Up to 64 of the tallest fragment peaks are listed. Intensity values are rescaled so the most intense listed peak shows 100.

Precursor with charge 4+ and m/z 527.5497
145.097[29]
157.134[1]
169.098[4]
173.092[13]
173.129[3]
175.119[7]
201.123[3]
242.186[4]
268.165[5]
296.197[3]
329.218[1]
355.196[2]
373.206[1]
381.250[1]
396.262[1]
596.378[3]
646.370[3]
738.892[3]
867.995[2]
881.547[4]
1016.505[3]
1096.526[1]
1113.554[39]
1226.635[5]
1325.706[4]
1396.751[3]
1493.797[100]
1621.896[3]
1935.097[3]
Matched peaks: a2 (145.097), PA internal (169.098), b2 (173.092), IS-CO internal (173.129), y1 (175.119), IS internal (201.123), LK internal (242.186), b3-H2O (268.165), SLK internal (329.218), b4-H2O (355.196), b4 (373.206), PAVL internal (381.250), KPAV internal (396.262), b6-H2O (596.378), y13-NH3²⁺ (738.892), y15²⁺ (867.995), b9 (881.547), y8 (1016.505), y9-NH3 (1096.526), y9 (1113.554), y10 (1226.635), y11 (1325.706), y12 (1396.751), y13 (1493.797), y14 (1621.896), y17 (1935.097)
Leading candidate: TAISLKPAVLPNTFGRHER 0.99
Mods: none
Elemental formula: C94H155N29O26
Error: -0.1 ppm
Intensity explained: 97%
Backbone bonds with an ion: 10 of 18
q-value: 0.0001
Protein's organism: Nitrososphaera viennensis

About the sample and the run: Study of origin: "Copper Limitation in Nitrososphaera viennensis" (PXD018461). Sample species: Nitrososphaera viennensis EN76. Sample details: strain: EN76; material: cells; treatment: copper limitation (TETA chelator); time: 13 days; extract: TRIzol protein extract. Proteins were digested with trypsin. These spectra were measured on Q Exactive Plus. Multiply charged fragments may be listed at their singly charged m/z, since the data were charge-deconvoluted.